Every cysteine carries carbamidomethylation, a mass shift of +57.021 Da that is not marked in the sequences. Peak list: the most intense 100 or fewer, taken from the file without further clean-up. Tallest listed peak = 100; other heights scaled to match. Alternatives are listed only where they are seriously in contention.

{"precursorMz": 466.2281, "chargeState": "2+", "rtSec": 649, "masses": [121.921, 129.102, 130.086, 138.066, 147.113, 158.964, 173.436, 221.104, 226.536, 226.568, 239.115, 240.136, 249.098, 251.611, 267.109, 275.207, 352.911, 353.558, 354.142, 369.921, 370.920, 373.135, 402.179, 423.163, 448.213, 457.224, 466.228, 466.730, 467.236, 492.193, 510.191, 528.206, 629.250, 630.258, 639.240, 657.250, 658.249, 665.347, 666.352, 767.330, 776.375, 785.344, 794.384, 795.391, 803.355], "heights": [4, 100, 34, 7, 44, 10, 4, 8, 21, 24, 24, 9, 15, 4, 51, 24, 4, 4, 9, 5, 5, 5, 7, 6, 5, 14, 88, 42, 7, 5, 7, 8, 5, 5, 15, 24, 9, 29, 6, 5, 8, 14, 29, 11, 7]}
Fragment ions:
129.102	y1-H2O
130.086	y1-NH3
147.113	y1
239.115	a2
249.098	b2-H2O
267.109	b2
275.207	y2
354.142	b3
423.163	b4-H2O
457.224	parent-H2O++
466.228	parent++
466.730	parent++ isotope
467.236	parent++ 2nd isotope
510.191	b5-H2O
528.206	b5
629.250	a6
639.240	b6-H2O
657.250	b6
658.249	b6 isotope
665.347	y6
666.352	y6 isotope
767.330	b7-H2O
776.375	y7-H2O
785.344	b7
794.384	y7
795.391	y7 isotope
Assignment: HESSSEKK (firm)
Mods: none
Theoretical neutral mass: 930.4407 Da
Mass error: +1.0 ppm
Bonds covered: 6 of 7

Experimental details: Protease used: trypsin. Spectra from Orbitrap Exploris 480.